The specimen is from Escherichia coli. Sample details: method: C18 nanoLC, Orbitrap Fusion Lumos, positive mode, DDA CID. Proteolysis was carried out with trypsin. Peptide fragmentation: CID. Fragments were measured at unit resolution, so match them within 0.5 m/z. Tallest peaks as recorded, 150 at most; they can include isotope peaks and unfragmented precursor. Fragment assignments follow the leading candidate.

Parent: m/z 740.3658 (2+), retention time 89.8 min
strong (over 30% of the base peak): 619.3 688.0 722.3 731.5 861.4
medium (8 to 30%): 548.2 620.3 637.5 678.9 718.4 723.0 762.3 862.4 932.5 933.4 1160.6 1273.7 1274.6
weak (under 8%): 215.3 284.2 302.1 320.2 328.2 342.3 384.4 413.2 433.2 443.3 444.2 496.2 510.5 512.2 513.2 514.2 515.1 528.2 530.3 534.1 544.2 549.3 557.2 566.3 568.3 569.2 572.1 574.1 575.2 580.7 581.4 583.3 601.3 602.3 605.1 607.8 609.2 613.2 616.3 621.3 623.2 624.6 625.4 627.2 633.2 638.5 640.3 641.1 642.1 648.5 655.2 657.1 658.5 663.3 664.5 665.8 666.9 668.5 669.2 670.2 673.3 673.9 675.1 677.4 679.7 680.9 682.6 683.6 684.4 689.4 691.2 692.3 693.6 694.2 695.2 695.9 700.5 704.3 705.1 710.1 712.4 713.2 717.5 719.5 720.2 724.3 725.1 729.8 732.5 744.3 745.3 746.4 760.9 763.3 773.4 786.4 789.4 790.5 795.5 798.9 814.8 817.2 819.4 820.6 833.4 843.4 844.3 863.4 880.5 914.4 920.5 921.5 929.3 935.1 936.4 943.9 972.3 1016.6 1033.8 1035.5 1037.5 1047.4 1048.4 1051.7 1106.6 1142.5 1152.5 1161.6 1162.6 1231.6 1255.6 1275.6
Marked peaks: 320.2 y3 | 433.2 y4 | 548.2 y5 | 619.3 y6 | 718.4 y7 | 789.4 y8 | 936.4 y9 | 443.3 b4 | 691.2 b6 | 762.3 b7 | 861.4 b8 | 932.5 b9 | 1047.4 b10 | 1160.6 b11 | 1273.7 b12 | 601.3 y6-H2O | 843.4 b8-H2O | 1255.6 b12-H2O | 731.5 precursor-H2O²⁺ | 444.2 b4 iso1 | 549.3 y5 iso1 | 602.3 y6-H2O iso1 | 620.3 y6 iso1 | 692.3 b6 iso1 | 719.5 y7 iso1 | 763.3 b7 iso1 | 790.5 y8 iso1 | 844.3 b8-H2O iso1 | 862.4 b8 iso1 | 933.4 b9 iso1 | 1048.4 b10 iso1 | 1161.6 b11 iso1 | 1274.6 b12 iso1
Proposed sequence: VLDDTM[+15.9949]AVADILTS
Probability correct: 99%
Competing matches: -
Bond coverage: 9 of 13
From protein: Adenylosuccinate synthetase (purA, P0A7D6)
Location: 187-200
Measured neutral mass: 1478.717 Da
Specificity: one end was not made by the enzyme